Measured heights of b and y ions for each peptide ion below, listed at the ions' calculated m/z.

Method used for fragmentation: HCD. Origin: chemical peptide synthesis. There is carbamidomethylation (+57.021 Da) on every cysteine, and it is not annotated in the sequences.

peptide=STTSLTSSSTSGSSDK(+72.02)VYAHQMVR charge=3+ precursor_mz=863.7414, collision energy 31
175.1190 93 y1
189.0870 67 b2
274.1874 6 y2
290.1347 23 b3
335.6763 2 y5 2+
371.1949 13 y6 2+
377.1667 13 b4
405.2278 22 y3
490.2508 9 b5
502.2607 11 y8 2+
533.2864 28 y4
591.2985 26 b6
602.3188 8 y9 2+
670.3453 59 y5
703.3483 4 y11 2+
741.3824 56 y6
765.3625 4 b8
775.3750 10 y13 2+
818.8911 67 y14 2+
852.3945 1 b9
869.4149 37 y15 2+
904.4458 84 y7
912.9309 31 y16 2+
956.4469 35 y17 2+
960.4395 2 b19 2+
999.9629 52 y18 2+
1003.5142 29 y8
1028.9689 6 b20 2+
1040.4742 4 b11
1050.4867 100 y19 2+
1097.4957 2 b12
1107.0288 29 y20 2+
1150.5448 17 y21 2+
1201.0686 4 y22 2+
1203.6302 32 y9
1318.6572 6 y10
1405.6892 7 y11
1492.7213 4 y12
1549.7428 18 y13
1636.7748 6 y14
1737.8225 3 y15
1824.8545 4 y16

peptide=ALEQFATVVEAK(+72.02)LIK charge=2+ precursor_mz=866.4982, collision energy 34
147.1128 28 y1
185.1284 100 b2
260.1969 14 y2
314.1711 38 b3
373.2809 27 y3
442.2296 25 b4
573.3970 26 y4
589.2980 14 b5
644.4341 35 y5
660.3351 4 b6
773.4767 30 y6
872.5452 64 y7
971.6136 26 y8
1072.6613 49 y9
1143.6984 44 y10
1290.7667 22 y11

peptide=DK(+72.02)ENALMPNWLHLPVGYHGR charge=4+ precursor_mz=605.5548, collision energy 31
232.1404 8 y2
295.1457 6 y5 2+
315.6401 1 b5 2+
316.1503 50 b2
369.1993 8 y3
393.2063 47 y7 2+
445.1929 15 b3
486.2288 1 b8 2+
515.9406 32 y13 3+
543.2502 1 b9 2+
559.2358 8 b4
574.8198 13 y10 2+
589.2841 9 y5
630.2729 42 b5
667.8594 3 y11 2+
688.3525 15 y6
724.8809 10 y12 2+
743.3570 15 b6
773.4073 100 y13 2+
785.4053 65 y7
838.9276 12 y14 2+
898.4894 23 y8
930.9882 2 y16 2+
944.4747 1 b16 2+
988.0096 4 y17 2+
1035.5482 19 y9
1148.6323 7 y10
1334.7117 5 y11

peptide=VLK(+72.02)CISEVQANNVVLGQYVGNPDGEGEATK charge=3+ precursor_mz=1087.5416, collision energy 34
147.1128 14 y1
213.1598 28 b2
248.1605 19 y2
319.1976 19 y3
413.2758 63 b3
448.2402 5 y4
505.2617 45 y5
573.3065 5 b4
634.3043 6 y6
691.3257 66 y7
806.3527 10 y8
903.4054 100 y9
1017.4484 21 y10
1074.4698 54 y11
1129.5922 40 b9
1173.5382 24 y12
1336.6016 14 y13
1521.6816 9 y15
1634.7656 25 y16

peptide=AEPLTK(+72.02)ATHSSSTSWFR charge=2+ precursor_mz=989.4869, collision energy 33
175.1190 24 y1
201.0870 9 b2
298.1397 15 b3
595.2987 9 y4
733.8548 20 y12 2+
784.3786 24 y13 2+
870.4105 20 y7
889.4470 100 y15 2+
957.4424 56 y8
1094.5013 75 y9
1195.5491 62 y10
1266.5862 96 y11
1466.7023 33 y12
1567.7500 30 y13

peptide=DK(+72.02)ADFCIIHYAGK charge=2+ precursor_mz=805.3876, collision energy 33
147.1128 17 y1
204.1343 30 y2
275.1714 37 y3
316.1503 100 b2
387.1874 49 b3
438.2347 43 y4
502.2144 21 b4
575.2936 78 y5
649.2828 10 b5
688.3777 33 y6
801.4617 17 y7
1172.5405 1 b9
1463.6624 3 b12

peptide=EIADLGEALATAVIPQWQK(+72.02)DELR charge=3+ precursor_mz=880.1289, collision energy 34
175.1190 9 y1
243.1339 6 b2
288.2030 8 y2
314.1711 1 b3
417.2456 12 y3
429.1980 4 b4
532.2725 6 y4
542.2820 1 b5
599.3035 2 b6
636.3226 15 y9 2+
692.8646 1 y10 2+
728.3461 3 b7
732.3887 7 y5
799.3832 10 b8
828.4412 5 y13 2+
860.4472 8 y6
912.4673 6 b9
983.5044 4 b10
1046.5265 23 y7
1084.5521 2 b11
1155.5892 2 b12
1174.5851 7 y8
1271.6378 100 y9
1384.7219 9 y10
1483.7904 4 y11
1554.8275 1 y12
1655.8751 1 y13

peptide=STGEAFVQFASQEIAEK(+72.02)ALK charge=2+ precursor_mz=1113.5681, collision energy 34
147.1128 33 y1
189.0870 16 b2
260.1969 18 y2
331.2340 35 y3
375.1510 28 b4
446.1881 36 b5
531.3501 69 y4
593.2566 39 b6
660.3926 61 y5
692.3250 18 b7
731.4298 72 y6
820.3835 10 b8
844.5139 46 y7
967.4520 13 b9
973.5565 39 y8
1101.6150 21 y9
1188.6471 91 y10
1259.6842 100 y11
1406.7526 100 y12
1534.8112 80 y13
1633.8795 47 y14
1780.9480 21 y15

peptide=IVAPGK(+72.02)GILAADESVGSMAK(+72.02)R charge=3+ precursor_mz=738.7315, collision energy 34
175.1190 16 y1
213.1598 21 b2
284.1969 10 b3
289.1600 1 y4 2+
375.2350 6 y2
404.7500 2 b8 2+
446.2722 15 y3
454.2369 1 y8 2+
461.2920 4 b9 2+
496.8106 2 b10 2+
577.3126 10 y4
638.3872 15 b6
664.3447 21 y5
695.4086 6 b7
721.3661 100 y6
808.4927 14 b8
820.4346 19 y7
907.4666 20 y8
921.5768 8 b9
965.9988 2 y18 2+
992.6139 7 b10
1036.5092 8 y9
1063.6510 4 b11
1151.5361 8 y10
1178.6780 2 b12
1222.5732 5 y11
1293.6104 5 y12
1307.7206 1 b13
1394.7526 1 b14
1406.6945 3 y13